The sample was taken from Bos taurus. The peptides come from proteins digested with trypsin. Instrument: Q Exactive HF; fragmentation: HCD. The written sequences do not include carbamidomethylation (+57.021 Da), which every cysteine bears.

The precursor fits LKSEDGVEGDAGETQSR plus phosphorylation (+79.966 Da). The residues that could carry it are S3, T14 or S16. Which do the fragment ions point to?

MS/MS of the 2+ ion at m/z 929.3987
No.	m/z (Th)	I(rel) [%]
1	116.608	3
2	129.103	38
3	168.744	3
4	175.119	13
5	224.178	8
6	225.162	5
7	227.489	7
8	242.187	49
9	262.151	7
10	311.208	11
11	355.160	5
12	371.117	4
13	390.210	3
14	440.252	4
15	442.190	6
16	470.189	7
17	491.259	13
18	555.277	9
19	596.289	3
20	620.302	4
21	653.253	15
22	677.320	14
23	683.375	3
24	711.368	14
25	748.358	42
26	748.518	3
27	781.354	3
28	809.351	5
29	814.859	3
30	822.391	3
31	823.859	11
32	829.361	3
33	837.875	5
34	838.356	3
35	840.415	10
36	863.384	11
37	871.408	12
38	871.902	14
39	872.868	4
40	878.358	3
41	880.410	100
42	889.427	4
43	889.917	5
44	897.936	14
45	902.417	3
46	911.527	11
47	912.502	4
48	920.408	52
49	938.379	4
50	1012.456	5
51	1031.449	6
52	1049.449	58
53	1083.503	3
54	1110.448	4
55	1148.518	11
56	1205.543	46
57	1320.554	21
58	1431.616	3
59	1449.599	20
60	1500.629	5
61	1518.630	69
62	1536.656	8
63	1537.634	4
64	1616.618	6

Assigned site S3: LKS(ph)EDGVEGDAGETQSR. The ions y7 at 748.358, y10 at 1049.449 and y12 at 1205.543 fit S3 and not T14. Judged by y7 at 748.358, y10 at 1049.449 and y12 at 1205.543, the fit is to S3 and not to S16.

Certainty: confident
Peak labels:
| m/z | ion |
|---|---|
| 175.119 | y1 |
| 224.178 | b2-H2O |
| 225.162 | b2-NH3 |
| 242.187 | b2 |
| 262.151 | y2 |
| 311.208 | b3-H3PO4 |
| 390.210 | y3 |
| 440.252 | b4-H3PO4 |
| 491.259 | y4 |
| 555.277 | b5-H3PO4 |
| 620.302 | y5 |
| 653.253 | b5 |
| 677.320 | y6 |
| 711.368 | b7-H3PO4 |
| 748.358 | y7 |
| 781.354 | a7 |
| 809.351 | b7 |
| 823.859 | y16-H3PO4++ |
| 840.415 | b8-H3PO4 |
| 863.384 | y8 |
| 872.868 | y16++ |
| 880.410 | parent-H3PO4++ |
| 920.408 | y9 |
| 938.379 | b8 |
| 1012.456 | b10-H3PO4 |
| 1031.449 | y10-H2O |
| 1049.449 | y10 |
| 1083.503 | b11-H3PO4 |
| 1110.448 | b10 |
| 1148.518 | y11 |
| 1205.543 | y12 |
| 1320.554 | y13 |
| 1431.616 | y14-H2O |
| 1449.599 | y14 |
| 1518.630 | y15-H3PO4 |
| 1616.618 | y15 |